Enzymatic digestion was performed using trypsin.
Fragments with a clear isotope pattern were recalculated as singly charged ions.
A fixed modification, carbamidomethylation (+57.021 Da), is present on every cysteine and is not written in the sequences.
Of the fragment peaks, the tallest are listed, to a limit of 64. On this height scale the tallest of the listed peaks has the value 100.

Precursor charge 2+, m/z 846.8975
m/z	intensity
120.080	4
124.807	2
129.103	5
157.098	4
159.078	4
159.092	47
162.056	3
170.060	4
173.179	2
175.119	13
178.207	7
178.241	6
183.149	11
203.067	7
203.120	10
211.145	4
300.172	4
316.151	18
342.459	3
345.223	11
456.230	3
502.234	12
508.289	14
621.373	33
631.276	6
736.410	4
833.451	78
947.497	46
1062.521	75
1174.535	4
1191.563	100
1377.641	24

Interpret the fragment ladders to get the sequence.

Since the precursor at m/z 846.8975 has charge 2+, its neutral mass is 1691.780 Da.

Start at 19.018 (water plus a proton) and follow the y series from the C-terminus:
y1 175.119: +156.101 = R
y3 345.223: +170.104 = a gap that may be A + V, or G + L/I (this step gives no order)
y4 508.289: +163.066 = Y
y5 621.373: +113.084 = L/I
y6 736.410: +115.037 = D
y7 833.451: +97.041 = P
y8 947.497: +114.046 = N
y9 1062.521: +115.024 = D
y10 1191.563: +129.042 = E
y11 1377.641: +186.078 = W
Last y ion to MH+: 315.15 = residues left unassigned

With a proton (1.007) as the starting point, the b ladder from the N-terminus reads:
b2 203.067: +202.060 = a gap that may be A + M, or D + S (this step gives no order)
b3 316.151: +113.084 = L/I
b4 502.234: +186.083 = W
b5 631.276: +129.042 = E

Putting the steps together: <gap 202.060>LWEDNPDLY<gap 170.104>R. This is not a full sequence. Any L could be I.

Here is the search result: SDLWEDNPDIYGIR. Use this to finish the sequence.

202.060 Da is SD, whose residues add up to 202.059.
170.104 Da is GI, whose residues add up to 170.106.
The peptide's calculated mass is 1691.779 Da.

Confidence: 99%
Peak identities: y(1) at 175.119, y(3) at 345.223, y(4) at 508.289, y(5) at 621.373, y(6) at 736.410, y(7) at 833.451, y(8) at 947.497, y(9) at 1062.521, y(10) at 1191.563, y(11) at 1377.641, b(2) at 203.067, b(3) at 316.151, b(4) at 502.234, b(5) at 631.276, y(10)-NH3 at 1174.535, internal-LW at 300.172, imm(W) at 159.092